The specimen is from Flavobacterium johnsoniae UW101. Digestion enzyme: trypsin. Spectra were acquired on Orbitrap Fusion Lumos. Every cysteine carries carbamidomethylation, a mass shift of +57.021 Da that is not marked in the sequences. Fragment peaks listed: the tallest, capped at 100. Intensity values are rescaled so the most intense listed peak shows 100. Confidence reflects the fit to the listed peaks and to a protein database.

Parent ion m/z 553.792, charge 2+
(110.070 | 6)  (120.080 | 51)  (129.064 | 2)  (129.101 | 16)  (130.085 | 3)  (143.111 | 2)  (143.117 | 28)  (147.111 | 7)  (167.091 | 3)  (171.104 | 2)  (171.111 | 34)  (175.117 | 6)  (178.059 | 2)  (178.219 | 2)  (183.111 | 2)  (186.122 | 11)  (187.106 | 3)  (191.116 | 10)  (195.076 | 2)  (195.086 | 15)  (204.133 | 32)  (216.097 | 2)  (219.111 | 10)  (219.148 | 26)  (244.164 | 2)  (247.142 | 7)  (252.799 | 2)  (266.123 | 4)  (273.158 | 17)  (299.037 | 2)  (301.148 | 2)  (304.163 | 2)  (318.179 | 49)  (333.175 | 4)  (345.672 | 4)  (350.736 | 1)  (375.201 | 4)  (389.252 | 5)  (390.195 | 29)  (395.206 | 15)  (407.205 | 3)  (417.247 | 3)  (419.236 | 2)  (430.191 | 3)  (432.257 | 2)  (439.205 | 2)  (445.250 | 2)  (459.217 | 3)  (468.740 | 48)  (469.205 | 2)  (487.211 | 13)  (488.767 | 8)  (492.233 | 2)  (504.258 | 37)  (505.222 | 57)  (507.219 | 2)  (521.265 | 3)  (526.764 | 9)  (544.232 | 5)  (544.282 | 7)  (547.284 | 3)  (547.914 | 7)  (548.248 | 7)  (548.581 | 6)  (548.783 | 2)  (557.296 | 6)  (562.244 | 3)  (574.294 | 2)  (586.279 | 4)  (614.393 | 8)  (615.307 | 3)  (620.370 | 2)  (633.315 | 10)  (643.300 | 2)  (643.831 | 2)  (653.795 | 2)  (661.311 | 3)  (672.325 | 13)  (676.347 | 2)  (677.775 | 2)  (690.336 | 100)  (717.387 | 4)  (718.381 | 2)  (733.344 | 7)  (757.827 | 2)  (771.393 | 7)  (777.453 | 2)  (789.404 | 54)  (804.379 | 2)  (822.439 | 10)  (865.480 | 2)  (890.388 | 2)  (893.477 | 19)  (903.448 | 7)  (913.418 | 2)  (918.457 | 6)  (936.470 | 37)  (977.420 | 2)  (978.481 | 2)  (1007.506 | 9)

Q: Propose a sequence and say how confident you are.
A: VAFVGKN(+0.98)GEGK
Confidence in the match: very high

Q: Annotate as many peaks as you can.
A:
ion	m/z
immonium F	120.08
y1-H2O+	129.10
y1-NH3+	130.09
a2+	143.12
y1+	147.11
b2+	171.11
y2-H2O+	186.12
y2-NH3+	187.11
internal-AF-CO	191.12
y2+	204.13
internal-AF	219.11
internal-FV-CO	219.15
internal-FV	247.14
internal-GKN(+0.98)	301.15
internal-FVG	304.16
b3+	318.18
y3+	333.18
y7++	345.67
internal-AFVG	375.20
a4+	389.25
y4+	390.20
y8++	395.21
b4+	417.25
internal-KN(+0.98)GE	430.19
internal-FVGK	432.26
y9++	468.74
y5-H2O+	487.21
y10++	504.26
y5+	505.22
y6-H2O+	615.31
y6+	633.32
y7-H2O+	672.33
y7+	690.34
b7+	717.39
y8-H2O+	771.39
y8+	789.40
b9+	903.45
y9-H2O+	918.46
y9+	936.47
y10+	1007.51

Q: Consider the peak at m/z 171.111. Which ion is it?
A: m/z: 171.111 | Ion: b2+ | Description: the first 2 residues (VA), charge 1+